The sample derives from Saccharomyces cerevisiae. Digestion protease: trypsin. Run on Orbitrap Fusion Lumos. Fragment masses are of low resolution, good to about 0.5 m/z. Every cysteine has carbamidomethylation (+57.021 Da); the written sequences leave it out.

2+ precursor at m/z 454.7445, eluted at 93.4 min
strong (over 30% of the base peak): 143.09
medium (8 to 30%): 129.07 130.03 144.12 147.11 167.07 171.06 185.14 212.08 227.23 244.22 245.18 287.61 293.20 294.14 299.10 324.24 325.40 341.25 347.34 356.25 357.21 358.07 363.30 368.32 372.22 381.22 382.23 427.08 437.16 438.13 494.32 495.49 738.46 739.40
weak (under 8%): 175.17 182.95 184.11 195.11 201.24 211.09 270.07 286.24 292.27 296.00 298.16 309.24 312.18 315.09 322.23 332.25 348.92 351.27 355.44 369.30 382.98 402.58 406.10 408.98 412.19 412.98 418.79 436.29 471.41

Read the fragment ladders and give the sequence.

Precursor m/z 454.7445, charge 2+, neutral mass 907.474 Da.

In the y series, reading runs from the C-terminus and begins at water plus a proton (19.018):
y1 147.11: +128.09 = K/Q
y2 294.14: +147.03 = F
y3 381.22: +87.08 = S
y4 494.32: +113.10 = L/I
y6 738.46: +244.14 = a gap (could be D + E, or F + P, or L/I + M, or M(+15.99) + P, in either order)
From the final y ion to the full peptide (MH+): 170.02 = a gap (could be A + V, or G + L/I, in either order)

b series from the N-terminal end, starting value H+ (1.007):
b2 171.06: +170.05 = a gap (could be A + V, or G + L/I, in either order)
b3 286.24: +115.18 = D

From b 286.24, y 494.32 and the neutral mass: 128.93 = E

These steps get as far as [170.05 Da]DELSF(K/Q), leaving the gaps open. L is written for L/I.

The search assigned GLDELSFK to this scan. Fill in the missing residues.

170.05 Da is GL, whose residues add up to 170.106.
Calculated mass 907.465 Da; observed 907.474 Da.

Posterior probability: 99%
Peak labels: 129.07: y1-18 | 143.09: a2 | 147.11: y1 | 171.06: b2 | 286.24: b3 | 294.14: y2 | 312.18: y5^2+ | 381.22: y3 | 382.23: y3 isotope | 494.32: y4 | 738.46: y6 | 739.40: y6 isotope